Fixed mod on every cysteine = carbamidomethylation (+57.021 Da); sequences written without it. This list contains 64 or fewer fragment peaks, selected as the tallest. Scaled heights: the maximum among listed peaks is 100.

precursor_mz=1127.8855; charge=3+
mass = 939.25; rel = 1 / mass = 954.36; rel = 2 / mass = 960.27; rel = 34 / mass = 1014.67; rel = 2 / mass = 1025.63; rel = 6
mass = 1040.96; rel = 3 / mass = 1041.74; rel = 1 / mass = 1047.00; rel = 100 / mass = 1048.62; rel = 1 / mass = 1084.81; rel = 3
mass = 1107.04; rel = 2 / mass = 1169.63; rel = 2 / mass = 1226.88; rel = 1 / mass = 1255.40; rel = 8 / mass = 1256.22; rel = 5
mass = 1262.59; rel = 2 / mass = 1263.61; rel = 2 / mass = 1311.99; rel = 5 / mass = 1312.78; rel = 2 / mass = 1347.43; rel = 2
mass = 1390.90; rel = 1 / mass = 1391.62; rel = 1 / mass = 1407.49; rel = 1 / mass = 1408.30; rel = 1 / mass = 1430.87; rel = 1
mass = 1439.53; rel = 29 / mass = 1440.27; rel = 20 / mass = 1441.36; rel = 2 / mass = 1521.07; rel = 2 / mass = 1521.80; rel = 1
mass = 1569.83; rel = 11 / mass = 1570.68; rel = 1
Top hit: MLPYPSALGDQYWEEILLPKNGENVETM[+15.9949]K
How sure: 90%
Modified residues: oxidation on M28 | Calculated mass: 3380.6309 Da | Share of listed intensity explained: 71% | Cleavages seen: 6 of 28 | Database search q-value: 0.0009 | Neutral mass: 3380.635 Da | Stretches of unproven order: M1-L2, P5-A7, G9-L18, P19-K29
Peak annotations:
m/z 960.27: y25^3+
m/z 1047.00: y27^3+
m/z 1255.40: y21^2+
m/z 1262.59: y11
m/z 1263.61: y11 iso1
m/z 1311.99: y22^2+
m/z 1439.53: y25^2+
m/z 1521.07: y26^2+

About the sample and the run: Sample details: run type: standard; material: synthetic tryptic peptide pool. Mass spectrometer Orbitrap Fusion ETD, fragmentation CID. Low-resolution MS/MS; allow 0.5 m/z on fragment masses. Sample: chemically synthesised peptides.